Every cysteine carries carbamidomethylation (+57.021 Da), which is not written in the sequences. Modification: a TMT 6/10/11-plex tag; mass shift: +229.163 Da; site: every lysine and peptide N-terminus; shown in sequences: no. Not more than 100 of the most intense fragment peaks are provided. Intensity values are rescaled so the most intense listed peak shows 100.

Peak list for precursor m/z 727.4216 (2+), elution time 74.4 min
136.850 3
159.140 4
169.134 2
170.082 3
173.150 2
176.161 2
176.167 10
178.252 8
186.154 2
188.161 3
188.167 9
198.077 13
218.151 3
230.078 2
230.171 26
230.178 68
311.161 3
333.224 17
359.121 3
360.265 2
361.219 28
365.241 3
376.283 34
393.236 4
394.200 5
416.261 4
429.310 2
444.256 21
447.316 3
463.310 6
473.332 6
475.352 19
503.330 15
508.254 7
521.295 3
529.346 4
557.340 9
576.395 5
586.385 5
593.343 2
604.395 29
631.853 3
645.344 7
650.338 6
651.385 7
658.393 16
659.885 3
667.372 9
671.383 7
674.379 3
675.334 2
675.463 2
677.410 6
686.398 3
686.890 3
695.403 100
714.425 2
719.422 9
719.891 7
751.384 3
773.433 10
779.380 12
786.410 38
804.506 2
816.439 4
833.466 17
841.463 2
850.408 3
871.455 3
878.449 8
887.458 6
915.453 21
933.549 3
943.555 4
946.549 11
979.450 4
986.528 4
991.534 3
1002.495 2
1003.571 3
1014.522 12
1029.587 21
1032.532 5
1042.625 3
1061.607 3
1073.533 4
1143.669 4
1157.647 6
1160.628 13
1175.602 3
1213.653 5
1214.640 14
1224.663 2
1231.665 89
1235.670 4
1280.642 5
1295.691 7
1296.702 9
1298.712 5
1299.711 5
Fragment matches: 463.310 y2, 576.395 y3, 675.463 y4, 804.506 y5, 933.549 y6, 1061.607 y7, 393.236 b1, 521.295 b2, 650.338 b3, 779.380 b4, 878.449 b5, 991.534 b6, 365.241 a1, 751.384 a4, 230.171 whole tag
Leading candidate: YQEEVLSK
Confidence: 0.90
Next best: n/a
Mods: only the fixed ones; Molecular formula: C60[13C]8H110N12[15N]2O20; Monoisotopic mass: 1452.8230 Da; Mass error: +3.9 ppm; Matched intensity: 9%; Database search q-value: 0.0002; Source protein: Arsenite-activated ATPase ArsA (Dhaf_1189, B8G132); Protein positions: 391-398; Taxon: Desulfitobacterium hafniense

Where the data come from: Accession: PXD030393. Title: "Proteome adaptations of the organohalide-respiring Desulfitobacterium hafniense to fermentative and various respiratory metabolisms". The origin of the sample is Desulfitobacterium hafniense DCB-2. The sample: strain: DCB-2; material: cells; extract: OFF-Gel peptide fraction; fraction: 02. Proteins were subjected to digestion with trypsin. Acquisition: HCD on Orbitrap Fusion Lumos.